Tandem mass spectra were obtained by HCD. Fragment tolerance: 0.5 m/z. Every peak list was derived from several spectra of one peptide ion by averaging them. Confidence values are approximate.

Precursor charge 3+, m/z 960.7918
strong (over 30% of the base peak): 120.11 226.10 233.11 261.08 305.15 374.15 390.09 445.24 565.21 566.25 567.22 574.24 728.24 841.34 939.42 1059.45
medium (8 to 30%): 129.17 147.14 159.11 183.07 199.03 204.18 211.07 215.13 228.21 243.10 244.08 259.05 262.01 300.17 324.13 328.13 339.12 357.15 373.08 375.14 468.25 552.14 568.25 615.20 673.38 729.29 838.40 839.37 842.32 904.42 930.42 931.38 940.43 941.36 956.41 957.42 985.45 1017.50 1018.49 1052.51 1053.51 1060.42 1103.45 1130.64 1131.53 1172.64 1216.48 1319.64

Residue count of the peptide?
Length: 24 residues.

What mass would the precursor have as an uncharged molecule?
With 1.00728 as the proton mass, (m/z − 1.00728) × 3 = 2879.354 Da.

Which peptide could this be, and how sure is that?
C[Carbamidomethyl]NDPQLIDFIESEFLEEQVEAINK
Assignment confidence: 99%
Not ruled out: none

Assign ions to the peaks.
261.08  y2
120.11  imm. F
841.34  b7
1059.45  y9
445.24  y4
574.24  y5
728.24  b6
390.09  b3
374.15  y3
930.42  y8
615.20  b5
673.38  y6
243.10  y2-H2O
956.41  b8
1060.42  y9 M+1
1172.64  y10
1103.45  b9
842.32  b7 M+1
373.08  b3-NH3
147.14  y1
729.29  b6 M+1
357.15  y3-NH3
1216.48  b10
957.42  b8 M+1
1319.64  y11
931.38  y8 M+1

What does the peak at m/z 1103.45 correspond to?
m/z 1103.45 = b9; the first 9 residues (CNDPQLIDF), charge 1+.

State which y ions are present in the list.
y1, y2, y3, y4, y5, y6, y8, y9, y10 and y11.